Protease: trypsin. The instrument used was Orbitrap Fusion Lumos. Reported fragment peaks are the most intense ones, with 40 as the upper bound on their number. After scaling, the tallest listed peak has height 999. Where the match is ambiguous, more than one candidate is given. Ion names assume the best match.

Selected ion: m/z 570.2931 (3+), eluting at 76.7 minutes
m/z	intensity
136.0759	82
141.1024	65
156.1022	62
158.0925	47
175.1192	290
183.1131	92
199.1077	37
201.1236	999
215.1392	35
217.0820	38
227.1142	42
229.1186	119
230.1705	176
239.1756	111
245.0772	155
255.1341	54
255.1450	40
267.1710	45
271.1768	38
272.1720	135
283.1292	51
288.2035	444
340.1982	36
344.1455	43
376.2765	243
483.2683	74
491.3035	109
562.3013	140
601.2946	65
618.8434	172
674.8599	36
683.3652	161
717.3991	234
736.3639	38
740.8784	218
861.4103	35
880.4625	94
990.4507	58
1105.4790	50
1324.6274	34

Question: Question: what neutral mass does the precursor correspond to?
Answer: 1707.857 Da, which is the difference m/z − 1.00728 multiplied by 3.

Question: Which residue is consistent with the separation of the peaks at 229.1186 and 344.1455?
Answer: Difference 115.0269, in line with aspartate (D) (residue mass 115.0269).

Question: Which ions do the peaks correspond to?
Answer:
mz,ion
376.2765,y1
491.3035,y2
717.3991,y4
880.4625,y5
562.3013,y7^2
618.8434,y8^2
683.3652,y9^2
740.8784,y10^2
229.1186,b2
344.1455,b3
201.1236,a2
217.0820,internal DE-28
245.0772,internal DE
136.0759,imm. Y
230.1705,whole tag

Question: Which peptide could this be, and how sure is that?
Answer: DLDELSRYPEDK[TMT6plex]
Estimated confidence: confident, 99%
Could also be: none close

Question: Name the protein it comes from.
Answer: Matrin-3 (Matr3, Q8K310), residues 121 to 132 (not unique: other genes encoding it, 1).

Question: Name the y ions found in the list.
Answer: y1, y2, y4, y5, y7, y8, y9 and y10.

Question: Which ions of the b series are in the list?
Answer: b2 and b3.

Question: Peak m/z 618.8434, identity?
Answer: It is y8^2 at m/z 618.8434: the last 8 residues (LSRYPEDK), charge 2+.